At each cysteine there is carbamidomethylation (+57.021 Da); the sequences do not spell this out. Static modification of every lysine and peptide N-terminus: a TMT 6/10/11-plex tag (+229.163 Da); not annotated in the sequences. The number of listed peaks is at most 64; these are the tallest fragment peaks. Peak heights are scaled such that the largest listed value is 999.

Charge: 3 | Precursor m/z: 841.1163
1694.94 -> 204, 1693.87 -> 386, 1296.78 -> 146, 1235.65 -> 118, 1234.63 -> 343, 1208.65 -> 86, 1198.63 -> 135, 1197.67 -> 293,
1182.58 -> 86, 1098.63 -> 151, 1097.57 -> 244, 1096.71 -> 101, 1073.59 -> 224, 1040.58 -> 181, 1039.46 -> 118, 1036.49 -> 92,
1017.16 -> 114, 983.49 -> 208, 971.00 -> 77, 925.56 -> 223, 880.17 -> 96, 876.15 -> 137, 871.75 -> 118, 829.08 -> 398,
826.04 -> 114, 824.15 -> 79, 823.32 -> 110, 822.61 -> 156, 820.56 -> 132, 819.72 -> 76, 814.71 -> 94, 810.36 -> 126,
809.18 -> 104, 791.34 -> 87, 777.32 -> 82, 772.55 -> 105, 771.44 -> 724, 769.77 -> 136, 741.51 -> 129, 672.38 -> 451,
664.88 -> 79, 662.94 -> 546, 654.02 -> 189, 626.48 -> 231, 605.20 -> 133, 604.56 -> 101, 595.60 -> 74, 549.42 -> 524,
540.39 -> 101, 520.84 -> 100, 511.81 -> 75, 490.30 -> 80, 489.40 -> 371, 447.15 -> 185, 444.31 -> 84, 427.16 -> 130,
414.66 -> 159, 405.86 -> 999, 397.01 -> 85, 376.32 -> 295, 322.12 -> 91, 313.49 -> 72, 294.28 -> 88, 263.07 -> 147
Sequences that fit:
* VDIDVPDVDVQGPDW(ox)HLK: 0.75
Measured neutral mass: 2520.327 Da
Fragment ions:
- y3(2+), 313.49
- y1, 376.32
- b2, 444.31
- y2, 489.40
- y2 13C, 490.30
- y6-H2O(2+), 511.81
- y6(2+), 520.84
- y7(2+), 549.42
- y3, 626.48
- y9-H2O(2+), 654.02
- y9(2+), 662.94
- b4, 672.38
- b12(2+), 741.51
- y11(2+), 769.77
- b5, 771.44
- b5 13C, 772.55
- y13(2+), 876.15
- y14(2+) or y5-H2O, 925.56
- b7 or y15(2+), 983.49
- b16(2+), 1017.16
- y16(2+), 1039.46
- y6, 1040.58
- b17(2+), 1073.59
- y7, 1097.57
- y7 13C, 1098.63
- b9, 1197.67
- b9 13C, 1198.63
- y8-NH3, 1208.65
- b10, 1296.78
- b14, 1693.87
- b14 13C, 1694.94

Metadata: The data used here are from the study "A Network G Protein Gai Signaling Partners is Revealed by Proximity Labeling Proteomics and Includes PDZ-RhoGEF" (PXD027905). Origin (species): Homo sapiens. Reduction with DTT, chloroacetamide alkylation, trypsin digestion, C18 desalting, TMT10plex labeling, pooled, high-pH reversed-phase fractionation into 8 fractions; nano-LC C18 50 cm, Orbitrap Fusion, multinotch SPS-MS3 quantitation. Digested with trypsin. Instrument: Orbitrap Fusion, CID. Expect fragment mass errors of up to 0.5 m/z.